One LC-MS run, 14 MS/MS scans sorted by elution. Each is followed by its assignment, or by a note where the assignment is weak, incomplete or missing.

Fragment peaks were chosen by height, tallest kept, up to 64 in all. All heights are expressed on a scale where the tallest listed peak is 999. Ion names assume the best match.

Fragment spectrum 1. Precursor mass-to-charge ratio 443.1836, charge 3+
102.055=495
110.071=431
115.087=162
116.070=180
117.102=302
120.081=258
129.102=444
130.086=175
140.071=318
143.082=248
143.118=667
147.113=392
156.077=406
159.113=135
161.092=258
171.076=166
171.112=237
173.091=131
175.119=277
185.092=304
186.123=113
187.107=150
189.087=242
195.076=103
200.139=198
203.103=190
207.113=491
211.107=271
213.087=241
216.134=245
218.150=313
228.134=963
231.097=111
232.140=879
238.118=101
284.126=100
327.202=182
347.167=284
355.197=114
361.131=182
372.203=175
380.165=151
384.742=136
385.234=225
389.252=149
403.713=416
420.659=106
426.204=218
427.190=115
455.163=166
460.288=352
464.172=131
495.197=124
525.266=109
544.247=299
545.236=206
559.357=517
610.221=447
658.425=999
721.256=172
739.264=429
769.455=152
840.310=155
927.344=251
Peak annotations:
* 102.055 = a1
* 110.071 = imm H
* 156.077 = y1
* 203.103 = a2
* 213.087 = b2-H2O
* 231.097 = b2
* 284.126 = b3-H2O
* 361.131 = y6-H2O(2+)
* 380.165 = y3
* 420.659 = y7(2+)
* 455.163 = y8-H2O(2+)
* 464.172 = y8(2+)
* 495.197 = y4
* 610.221 = y5
* 721.256 = y6-H2O
* 739.264 = y6
* 840.310 = y7
* 927.344 = y8
Best hit: ETAVSTEDDSHH
Confidence: 0.99
Alternatives: none found
Cleavages seen: 8 of 11 | Precursor neutral mass: 1326.529 Da

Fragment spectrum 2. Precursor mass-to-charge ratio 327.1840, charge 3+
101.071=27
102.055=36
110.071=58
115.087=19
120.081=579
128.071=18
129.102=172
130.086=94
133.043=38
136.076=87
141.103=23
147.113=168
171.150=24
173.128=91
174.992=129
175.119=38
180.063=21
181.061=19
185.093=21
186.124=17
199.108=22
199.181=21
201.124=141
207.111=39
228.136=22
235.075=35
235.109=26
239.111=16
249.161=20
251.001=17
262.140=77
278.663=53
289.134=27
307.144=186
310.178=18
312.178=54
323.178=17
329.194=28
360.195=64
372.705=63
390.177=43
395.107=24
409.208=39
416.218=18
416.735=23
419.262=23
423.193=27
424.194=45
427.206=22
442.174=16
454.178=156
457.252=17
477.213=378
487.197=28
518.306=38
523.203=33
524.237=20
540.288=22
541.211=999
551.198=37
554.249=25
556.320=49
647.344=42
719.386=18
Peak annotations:
* 110.071 = imm H
* 120.081 = imm F
* 129.102 = y1-H2O
* 130.086 = y1-NH3
* 136.076 = imm Y
* 147.113 = y1
* 278.663 = y4(2+)
* 360.195 = y5(2+)
* 416.735 = y6(2+)
* 419.262 = y3
* 556.320 = y4
* 719.386 = y5
Best hit: FLYHK(cam)SK
Confidence: 0.70
Alternatives: none found
Precursor neutral mass: 978.530 Da

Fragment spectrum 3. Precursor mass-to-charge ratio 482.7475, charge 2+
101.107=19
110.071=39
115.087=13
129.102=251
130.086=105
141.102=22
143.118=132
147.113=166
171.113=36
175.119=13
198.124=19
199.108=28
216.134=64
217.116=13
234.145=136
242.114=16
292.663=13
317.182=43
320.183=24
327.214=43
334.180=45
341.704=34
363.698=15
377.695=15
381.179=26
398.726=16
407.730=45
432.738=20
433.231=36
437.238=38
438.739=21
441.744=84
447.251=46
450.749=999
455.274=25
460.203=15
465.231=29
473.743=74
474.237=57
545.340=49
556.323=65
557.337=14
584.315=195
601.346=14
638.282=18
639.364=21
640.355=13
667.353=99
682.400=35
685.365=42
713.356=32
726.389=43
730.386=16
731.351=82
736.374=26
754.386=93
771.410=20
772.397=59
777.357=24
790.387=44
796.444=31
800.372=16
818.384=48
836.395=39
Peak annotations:
* 101.107 = imm K
* 129.102 = y1-H2O
* 130.086 = y1-NH3
* 143.118 = a2
* 147.113 = y1
* 171.113 = b2
* 216.134 = y2-H2O
* 217.116 = y2-NH3
* 234.145 = y2
* 292.663 = b5(2+)
* 317.182 = y3-CH4SO
* 327.214 = b3
* 381.179 = y3
* 450.749 = prec-CH4SO(2+)
* 455.274 = b4
* 473.743 = prec-H2O(2+)
* 474.237 = prec-NH3(2+)
* 556.323 = a5
* 584.315 = b5
* 638.282 = y5
* 667.353 = b6-CH4SO
* 730.386 = y6-CH4SO
* 731.351 = b6
* 754.386 = b7-CH4SO
* 777.357 = y6-NH3
* 790.387 = a7
* 800.372 = b7-H2O
* 818.384 = b7
Best hit: GLRQEM(ox)SK
Confidence: 0.99
Alternatives: none found
Cleavages seen: 6 of 7 | Precursor neutral mass: 963.480 Da

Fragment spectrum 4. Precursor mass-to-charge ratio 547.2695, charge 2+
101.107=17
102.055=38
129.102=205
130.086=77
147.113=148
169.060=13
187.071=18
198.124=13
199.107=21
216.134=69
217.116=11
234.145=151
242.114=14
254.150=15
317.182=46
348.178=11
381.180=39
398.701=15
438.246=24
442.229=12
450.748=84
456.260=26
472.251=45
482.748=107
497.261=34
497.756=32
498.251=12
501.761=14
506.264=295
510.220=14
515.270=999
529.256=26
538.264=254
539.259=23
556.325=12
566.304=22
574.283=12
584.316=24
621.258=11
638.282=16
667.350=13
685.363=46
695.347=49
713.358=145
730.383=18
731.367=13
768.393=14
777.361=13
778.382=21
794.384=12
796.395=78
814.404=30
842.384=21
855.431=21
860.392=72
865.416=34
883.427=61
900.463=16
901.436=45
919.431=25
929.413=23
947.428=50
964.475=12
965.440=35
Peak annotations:
* 101.107 = imm K
* 102.055 = a1
* 129.102 = y1-H2O
* 130.086 = y1-NH3
* 147.113 = y1
* 169.060 = b2-H2O
* 187.071 = b2
* 216.134 = y2-H2O
* 217.116 = y2-NH3
* 234.145 = y2
* 317.182 = y3-CH4SO
* 348.178 = b6-H2O(2+)
* 381.180 = y3
* 438.246 = b4-H2O
* 450.748 = y8-CH4SO(2+)
* 456.260 = b4
* 482.748 = y8(2+)
* 510.220 = y4
* 515.270 = prec-CH4SO(2+)
* 538.264 = prec-H2O(2+)
* 566.304 = b5-H2O
* 574.283 = y5-CH4SO
* 584.316 = b5
* 621.258 = y5-NH3
* 638.282 = y5
* 685.363 = a6
* 695.347 = b6-H2O
* 713.358 = b6
* 730.383 = y6-CH4SO
* 777.361 = y6-NH3
* 794.384 = y6
* 796.395 = b7-CH4SO
* 842.384 = b7-H2O
* 860.392 = b7
* 883.427 = b8-CH4SO
* 919.431 = a8
* 929.413 = b8-H2O
* 947.428 = b8
Best hit: EGLRQEM(ox)SK
Confidence: 0.99
Alternatives: none found
Cleavages seen: 8 of 8 | Precursor neutral mass: 1092.524 Da

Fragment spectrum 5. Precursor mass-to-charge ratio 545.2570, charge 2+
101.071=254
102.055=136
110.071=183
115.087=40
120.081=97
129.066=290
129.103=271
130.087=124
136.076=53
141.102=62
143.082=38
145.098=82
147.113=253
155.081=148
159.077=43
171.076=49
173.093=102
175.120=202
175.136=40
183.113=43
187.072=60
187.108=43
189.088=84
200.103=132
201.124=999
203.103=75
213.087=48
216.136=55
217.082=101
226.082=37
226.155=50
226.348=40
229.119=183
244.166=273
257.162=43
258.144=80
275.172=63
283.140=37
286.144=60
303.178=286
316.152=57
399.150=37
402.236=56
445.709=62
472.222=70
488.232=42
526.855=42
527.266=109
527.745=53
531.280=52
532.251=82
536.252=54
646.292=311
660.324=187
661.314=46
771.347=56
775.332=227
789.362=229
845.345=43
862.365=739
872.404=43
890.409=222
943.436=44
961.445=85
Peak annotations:
* 101.071 = a2
* 102.055 = imm E
* 129.066 = b2
* 129.103 = y1-H2O
* 130.087 = y1-NH3
* 147.113 = y1
* 200.103 = b3
* 226.155 = y2-H2O
* 244.166 = y2
* 283.140 = b4-H2O
* 402.236 = y4
* 445.709 = y8(2+)
* 472.222 = y9-H2O(2+)
* 531.280 = y5
* 536.252 = prec-H2O(2+)
* 660.324 = y6
* 771.347 = y7-H2O
* 789.362 = y7
* 872.404 = y8-H2O
* 890.409 = y8
* 943.436 = y9-H2O
* 961.445 = y9
Best hit: GAATEEEGTPK
Confidence: 0.99
Alternatives: none found
Cleavages seen: 8 of 10 | Precursor neutral mass: 1088.499 Da

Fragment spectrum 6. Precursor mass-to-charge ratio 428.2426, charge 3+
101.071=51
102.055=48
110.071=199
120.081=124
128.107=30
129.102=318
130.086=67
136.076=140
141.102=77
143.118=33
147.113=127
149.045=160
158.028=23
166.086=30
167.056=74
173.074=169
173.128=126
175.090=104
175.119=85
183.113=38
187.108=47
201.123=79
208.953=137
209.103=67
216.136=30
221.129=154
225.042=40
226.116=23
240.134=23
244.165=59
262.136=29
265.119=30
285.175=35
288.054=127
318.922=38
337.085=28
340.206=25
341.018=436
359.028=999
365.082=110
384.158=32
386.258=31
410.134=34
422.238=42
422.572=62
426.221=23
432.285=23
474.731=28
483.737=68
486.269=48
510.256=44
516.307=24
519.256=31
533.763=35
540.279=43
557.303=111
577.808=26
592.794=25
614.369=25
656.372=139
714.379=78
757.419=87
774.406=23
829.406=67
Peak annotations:
* 102.055 = imm E
* 110.071 = imm H
* 129.102 = y1-H2O
* 130.086 = y1-NH3
* 147.113 = y1
* 285.175 = y4(2+)
* 422.238 = prec-H2O(3+)
* 422.572 = prec-NH3(3+)
* 426.221 = b7(2+)
* 432.285 = y3
* 486.269 = b4
* 714.379 = b6
Best hit: LRSEIDHVK(cm)K
Confidence: 0.40
Alternatives: none found
Precursor neutral mass: 1281.706 Da

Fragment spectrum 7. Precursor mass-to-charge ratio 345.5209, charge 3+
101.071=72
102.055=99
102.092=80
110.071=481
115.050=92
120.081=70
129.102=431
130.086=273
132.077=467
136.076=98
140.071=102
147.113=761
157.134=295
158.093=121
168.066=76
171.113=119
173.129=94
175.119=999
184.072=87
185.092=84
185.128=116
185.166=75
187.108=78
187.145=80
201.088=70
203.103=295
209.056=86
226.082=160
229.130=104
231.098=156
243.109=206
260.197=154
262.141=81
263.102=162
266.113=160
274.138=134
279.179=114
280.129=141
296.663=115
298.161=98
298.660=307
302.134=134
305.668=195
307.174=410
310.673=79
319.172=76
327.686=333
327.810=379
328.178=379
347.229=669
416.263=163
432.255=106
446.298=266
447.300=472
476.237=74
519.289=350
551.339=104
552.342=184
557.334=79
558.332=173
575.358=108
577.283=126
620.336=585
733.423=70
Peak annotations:
* 102.055 = imm E
* 158.093 = y1-NH3
* 175.119 = y1
* 203.103 = a2
* 231.098 = b2
* 274.138 = a3
* 302.134 = b3
* 310.673 = y5(2+)
* 432.255 = y3
* 519.289 = y4
* 620.336 = y5
* 733.423 = y6
Best hit: TEALTSAK(cm)R
Confidence: 0.75
Alternatives: none found
Precursor neutral mass: 1033.541 Da

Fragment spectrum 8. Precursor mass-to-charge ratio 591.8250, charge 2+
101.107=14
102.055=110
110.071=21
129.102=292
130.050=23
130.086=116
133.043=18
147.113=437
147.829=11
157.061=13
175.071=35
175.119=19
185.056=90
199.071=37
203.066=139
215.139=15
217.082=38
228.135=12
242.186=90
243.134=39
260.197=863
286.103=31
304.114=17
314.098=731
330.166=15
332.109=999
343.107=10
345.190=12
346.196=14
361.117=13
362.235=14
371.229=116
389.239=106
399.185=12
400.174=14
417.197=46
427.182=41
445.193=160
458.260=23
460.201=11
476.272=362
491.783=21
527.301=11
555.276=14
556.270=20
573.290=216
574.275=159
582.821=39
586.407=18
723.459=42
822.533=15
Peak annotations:
* 102.055 = a1
* 110.071 = imm H
* 133.043 = imm C(cam)
* 175.119 = y1
* 343.107 = b3-H2O
* 361.117 = b3
* 362.235 = y5(2+)
* 491.783 = y7(2+)
* 527.301 = y8(2+)
* 582.821 = prec-H2O(2+)
* 586.407 = y4
* 723.459 = y5
* 822.533 = y6
Best hit: EAC(cam)VHK(cam)ILR
Confidence: 0.35
Alternatives: none found
Precursor neutral mass: 1181.635 Da

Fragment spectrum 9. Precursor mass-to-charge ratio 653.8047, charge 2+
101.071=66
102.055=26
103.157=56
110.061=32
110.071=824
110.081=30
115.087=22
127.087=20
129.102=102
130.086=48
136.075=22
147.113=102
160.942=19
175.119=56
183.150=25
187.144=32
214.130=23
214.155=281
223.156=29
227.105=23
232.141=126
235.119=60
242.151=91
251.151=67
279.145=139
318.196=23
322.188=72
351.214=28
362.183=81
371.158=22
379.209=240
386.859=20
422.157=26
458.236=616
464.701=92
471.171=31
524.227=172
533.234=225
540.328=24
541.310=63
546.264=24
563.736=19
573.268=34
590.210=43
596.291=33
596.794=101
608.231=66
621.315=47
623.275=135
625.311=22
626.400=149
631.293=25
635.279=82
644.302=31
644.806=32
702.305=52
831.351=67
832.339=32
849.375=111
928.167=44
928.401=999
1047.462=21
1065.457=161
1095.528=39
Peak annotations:
* 101.071 = a1
* 102.055 = imm E
* 110.071 = imm H
* 175.119 = y1
* 214.130 = y2-H2O
* 214.155 = a2
* 223.156 = internal-LH-CO
* 227.105 = internal-PE
* 232.141 = y2
* 235.119 = internal-HP
* 242.151 = b2
* 251.151 = internal-LH
* 351.214 = a3
* 379.209 = b3
* 458.236 = y4
* 464.701 = y8(2+)
* 471.171 = internal-PEED
* 524.227 = y9-H2O(2+)
* 533.234 = y9(2+)
* 573.268 = y5
* 644.806 = prec-H2O(2+)
* 702.305 = y6
* 831.351 = y7
* 849.375 = b7
* 928.401 = y8
* 1065.457 = y9
Best hit: (cam)-ALHPEEDPEGR
Confidence: 0.65
Alternatives: none found
Precursor neutral mass: 1305.595 Da

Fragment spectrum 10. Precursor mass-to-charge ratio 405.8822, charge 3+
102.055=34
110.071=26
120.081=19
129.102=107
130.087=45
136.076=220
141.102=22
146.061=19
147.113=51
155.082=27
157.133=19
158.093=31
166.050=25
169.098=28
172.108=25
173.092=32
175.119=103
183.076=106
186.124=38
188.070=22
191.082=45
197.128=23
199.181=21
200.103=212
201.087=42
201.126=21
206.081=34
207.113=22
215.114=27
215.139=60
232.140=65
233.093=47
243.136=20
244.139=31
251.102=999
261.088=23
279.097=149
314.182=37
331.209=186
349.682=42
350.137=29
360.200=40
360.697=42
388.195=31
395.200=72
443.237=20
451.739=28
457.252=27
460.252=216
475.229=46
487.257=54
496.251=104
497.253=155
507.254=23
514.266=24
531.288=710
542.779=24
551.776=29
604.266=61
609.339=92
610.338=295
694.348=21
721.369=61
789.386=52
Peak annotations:
* 102.055 = imm E
* 158.093 = y1-NH3
* 175.119 = y1
* 215.139 = a2
* 243.136 = b2
* 360.200 = y4
* 395.200 = y7(2+)
* 451.739 = y8(2+)
* 487.257 = y9(2+)
* 542.779 = y10-H2O(2+)
* 551.776 = y10(2+)
* 789.386 = y7
Best hit: LEALK(cm)ENGGAR
Confidence: 0.35
Alternatives: none found
Precursor neutral mass: 1214.625 Da

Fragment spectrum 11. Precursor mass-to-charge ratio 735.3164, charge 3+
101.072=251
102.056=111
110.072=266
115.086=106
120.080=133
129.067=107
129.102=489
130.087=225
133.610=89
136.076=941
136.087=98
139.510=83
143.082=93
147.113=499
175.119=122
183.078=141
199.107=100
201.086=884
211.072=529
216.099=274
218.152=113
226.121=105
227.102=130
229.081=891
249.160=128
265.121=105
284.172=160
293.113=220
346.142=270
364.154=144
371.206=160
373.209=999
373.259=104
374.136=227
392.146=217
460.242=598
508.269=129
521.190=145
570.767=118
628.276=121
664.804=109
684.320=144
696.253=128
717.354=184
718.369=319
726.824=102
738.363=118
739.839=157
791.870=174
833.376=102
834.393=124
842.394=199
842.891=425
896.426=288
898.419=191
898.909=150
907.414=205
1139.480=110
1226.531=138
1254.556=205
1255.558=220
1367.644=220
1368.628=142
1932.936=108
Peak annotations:
* 101.072 = imm Q
* 102.056 = imm E
* 110.072 = imm H
* 129.102 = y1-H2O
* 130.087 = y1-NH3
* 136.076 = imm Y
* 147.113 = y1
* 201.086 = a2
* 211.072 = b2-H2O
* 216.099 = internal-SQ
* 229.081 = b2
* 284.172 = y2
* 364.154 = a3
* 371.206 = y3
* 374.136 = b3-H2O
* 392.146 = b3
* 508.269 = y4
* 521.190 = b4
* 684.320 = y12(2+)
* 738.363 = y6
* 739.839 = y13-NH3(2+)
* 791.870 = y14(2+)
* 833.376 = y15-H2O(2+)
* 842.394 = y15(2+)
* 896.426 = y8
* 1254.556 = y11
* 1255.558 = y11 isotope
* 1367.644 = y12
Best hit: (+26)-DSYETSQLDDQSAETHSHK
Confidence: 0.85
Alternatives: none found
Cleavages seen: 12 of 18 | Precursor neutral mass: 2202.927 Da

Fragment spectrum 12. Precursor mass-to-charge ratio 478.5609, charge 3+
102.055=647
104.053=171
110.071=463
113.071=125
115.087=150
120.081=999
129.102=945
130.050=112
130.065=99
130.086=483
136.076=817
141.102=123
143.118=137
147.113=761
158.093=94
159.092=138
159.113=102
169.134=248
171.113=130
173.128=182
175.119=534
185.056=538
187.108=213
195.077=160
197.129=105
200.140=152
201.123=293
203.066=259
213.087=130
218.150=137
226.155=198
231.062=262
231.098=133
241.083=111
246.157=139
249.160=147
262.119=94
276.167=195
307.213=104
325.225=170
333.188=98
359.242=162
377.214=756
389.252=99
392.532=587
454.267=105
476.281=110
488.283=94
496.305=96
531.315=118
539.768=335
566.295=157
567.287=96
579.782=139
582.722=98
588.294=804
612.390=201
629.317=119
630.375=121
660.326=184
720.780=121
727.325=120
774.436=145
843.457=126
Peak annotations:
* 102.055 = a1
* 158.093 = y1-NH3
* 159.092 = imm W
* 175.119 = y1
* 231.098 = a2
* 241.083 = b2-H2O
* 276.167 = y2
* 389.252 = y3
* 392.532 = y9(3+)
* 539.768 = y8(2+)
* 579.782 = y9-NH3(2+)
* 588.294 = y9(2+)
Best hit: EEPGRW(diox)EELTR
Confidence: 0.85
Alternatives: none found
Cleavages seen: 5 of 10 | Precursor neutral mass: 1432.661 Da

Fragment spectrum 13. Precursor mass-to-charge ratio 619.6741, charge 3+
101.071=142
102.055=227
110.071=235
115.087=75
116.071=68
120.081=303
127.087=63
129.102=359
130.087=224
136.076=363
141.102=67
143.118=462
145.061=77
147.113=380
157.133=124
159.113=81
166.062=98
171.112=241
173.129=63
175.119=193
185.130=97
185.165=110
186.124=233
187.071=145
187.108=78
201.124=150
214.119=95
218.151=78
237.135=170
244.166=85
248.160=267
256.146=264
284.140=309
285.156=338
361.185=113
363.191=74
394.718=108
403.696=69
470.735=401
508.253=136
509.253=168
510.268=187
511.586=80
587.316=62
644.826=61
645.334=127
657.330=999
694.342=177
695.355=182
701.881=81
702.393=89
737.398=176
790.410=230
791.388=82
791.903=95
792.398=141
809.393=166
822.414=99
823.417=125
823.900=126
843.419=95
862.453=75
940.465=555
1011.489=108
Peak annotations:
* 102.055 = imm E
* 116.071 = y2-NH3(2+)
* 129.102 = y1-H2O
* 130.087 = y1-NH3
* 143.118 = a2
* 147.113 = y1
* 171.112 = b2
* 248.160 = y2
* 285.156 = b3
* 363.191 = y3
* 645.334 = y12(2+)
* 701.881 = y13(2+)
* 737.398 = y14(2+)
* 862.453 = y8
Best hit: GINVALANGK(cam)TGEVLDTK
Confidence: 0.70
Alternatives: none found
Precursor neutral mass: 1856.000 Da

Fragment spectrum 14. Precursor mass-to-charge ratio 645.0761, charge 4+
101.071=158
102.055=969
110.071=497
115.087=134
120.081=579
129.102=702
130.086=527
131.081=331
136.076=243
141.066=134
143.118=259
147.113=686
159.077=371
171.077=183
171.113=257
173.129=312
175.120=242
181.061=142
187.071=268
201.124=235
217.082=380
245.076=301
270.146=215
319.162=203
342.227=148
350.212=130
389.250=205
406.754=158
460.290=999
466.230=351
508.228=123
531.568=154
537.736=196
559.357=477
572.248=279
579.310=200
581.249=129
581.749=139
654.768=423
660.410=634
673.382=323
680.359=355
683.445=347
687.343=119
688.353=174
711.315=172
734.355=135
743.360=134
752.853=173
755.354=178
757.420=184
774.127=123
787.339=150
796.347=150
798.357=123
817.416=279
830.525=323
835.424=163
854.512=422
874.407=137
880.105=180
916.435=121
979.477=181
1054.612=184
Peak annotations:
* 101.071 = imm Q
* 102.055 = imm E
* 110.071 = imm H
* 129.102 = y1-H2O
* 130.086 = y1-NH3
* 131.081 = a2
* 141.066 = b2-H2O
* 147.113 = y1
* 159.077 = b2
* 342.227 = y6(2+)
* 508.228 = b14(3+)
* 537.736 = b10(2+)
* 572.248 = b11-H2O(2+)
* 581.249 = b11(2+)
* 581.749 = b11(2+) isotope
* 654.768 = b12(2+)
* 683.445 = y6
* 711.315 = b13(2+)
* 796.347 = b15-H2O(2+)
* 854.512 = y8
* 1054.612 = y10
Best hit: ASEHHSPQAESM(ox)ITSIGNPVQVLK as its M+1 isotope
Confidence: 0.90
Alternatives: none found
Cleavages seen: 9 of 23 | Precursor neutral mass: 2576.275 Da (M+1 peak)

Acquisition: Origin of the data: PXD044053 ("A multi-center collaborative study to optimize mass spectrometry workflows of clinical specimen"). The analysed material came from Homo sapiens. Protein cleavage by trypsin. How were the ions fragmented? By HCD.